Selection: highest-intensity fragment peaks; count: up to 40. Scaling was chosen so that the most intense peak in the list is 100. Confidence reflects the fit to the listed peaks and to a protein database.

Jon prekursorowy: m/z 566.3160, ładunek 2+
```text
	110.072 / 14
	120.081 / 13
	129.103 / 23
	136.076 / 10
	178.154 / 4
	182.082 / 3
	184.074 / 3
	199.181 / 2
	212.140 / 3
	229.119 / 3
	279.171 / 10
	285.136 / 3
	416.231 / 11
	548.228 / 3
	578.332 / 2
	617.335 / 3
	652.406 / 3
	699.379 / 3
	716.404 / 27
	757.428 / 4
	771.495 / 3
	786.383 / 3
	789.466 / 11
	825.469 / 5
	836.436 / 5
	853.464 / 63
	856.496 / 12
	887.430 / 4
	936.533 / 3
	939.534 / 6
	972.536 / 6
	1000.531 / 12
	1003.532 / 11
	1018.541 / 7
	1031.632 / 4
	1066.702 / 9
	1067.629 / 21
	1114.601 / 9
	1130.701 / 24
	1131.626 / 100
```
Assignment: KM[Oxidation]VELVHFL (confident)
Molecular formula: C53H86N12O13S; Source protein: Melanoma-associated antigen 2 (MAGEA2, P43356); Protein positions: 112-120; Observed mass: 1130.617 Da; Residues whose order the peaks leave open: E4-L5
Identified fragments:
y2	279.171
y3	416.231
y6	757.428
y7	856.496
y8	1003.532
b5	617.335
b6	716.404
b7	853.464
b8	1000.531
y8-CH4SO	939.534
b2-CH4SO	212.140
b6-CH4SO	652.406
b6-NH3	699.379
b7-CH4SO	789.466
b7-NH3	836.436
b8-CH4SO	936.533
a7	825.469
a8	972.536
prec	1131.626
immonium H	110.072
immonium F	120.081

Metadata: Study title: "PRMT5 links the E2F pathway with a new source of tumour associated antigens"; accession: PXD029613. Source species: Homo sapiens. Undigested sample; no protease applied. The experiment used Orbitrap Fusion Lumos as its mass spectrometer.